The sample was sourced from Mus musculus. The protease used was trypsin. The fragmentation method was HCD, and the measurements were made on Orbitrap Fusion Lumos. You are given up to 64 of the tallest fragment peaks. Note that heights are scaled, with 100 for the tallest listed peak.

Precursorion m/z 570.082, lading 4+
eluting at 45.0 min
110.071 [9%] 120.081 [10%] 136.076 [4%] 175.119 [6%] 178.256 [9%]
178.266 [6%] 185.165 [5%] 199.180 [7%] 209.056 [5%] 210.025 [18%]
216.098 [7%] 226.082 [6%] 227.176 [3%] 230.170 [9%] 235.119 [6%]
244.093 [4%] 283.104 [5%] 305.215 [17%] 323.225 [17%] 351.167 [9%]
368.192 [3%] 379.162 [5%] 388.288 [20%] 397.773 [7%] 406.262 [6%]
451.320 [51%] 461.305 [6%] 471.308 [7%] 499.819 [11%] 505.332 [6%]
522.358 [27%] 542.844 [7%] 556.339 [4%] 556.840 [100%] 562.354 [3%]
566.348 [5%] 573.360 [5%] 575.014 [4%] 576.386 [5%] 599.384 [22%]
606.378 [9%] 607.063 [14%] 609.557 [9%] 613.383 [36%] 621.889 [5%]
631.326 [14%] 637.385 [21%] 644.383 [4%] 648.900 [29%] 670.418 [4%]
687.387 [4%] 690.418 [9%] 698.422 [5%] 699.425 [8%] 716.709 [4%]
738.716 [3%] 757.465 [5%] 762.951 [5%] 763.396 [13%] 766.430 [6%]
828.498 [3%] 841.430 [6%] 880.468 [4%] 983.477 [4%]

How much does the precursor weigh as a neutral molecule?
2276.299 Da, calculated as (m/z − 1.00728) × 4.

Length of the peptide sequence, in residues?
A total of 13 residues.

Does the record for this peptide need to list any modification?
Yes. The peptide carries the following: a TMTpro tag on the N-terminus, a TMTpro tag on K1 and a TMTpro tag on K13.

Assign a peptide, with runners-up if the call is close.
- (tmtpro)-K(tmtpro)GFGNIATNEDAK(tmtpro) (0.99)

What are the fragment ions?
120.081 = Imm-F; 216.098 = int(TN); 226.082 = int(NE-H2O); 244.093 = int(NE); 305.215 = tag ion; 397.773 = b2++; 451.320 = y1; 471.308 = b3++; 499.819 = b4++; 505.332 = y2-NH3; 522.358 = y2; 556.840 = b5++; 613.383 = b6++; 637.385 = y3; 648.900 = b7++; 690.418 = b8-H2O++; 699.425 = b8++; 766.430 = y4; 880.468 = y5

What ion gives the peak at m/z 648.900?
m/z 648.900 is assigned as b7++, that is, the first 7 residues (KGFGNIA), charge 2+.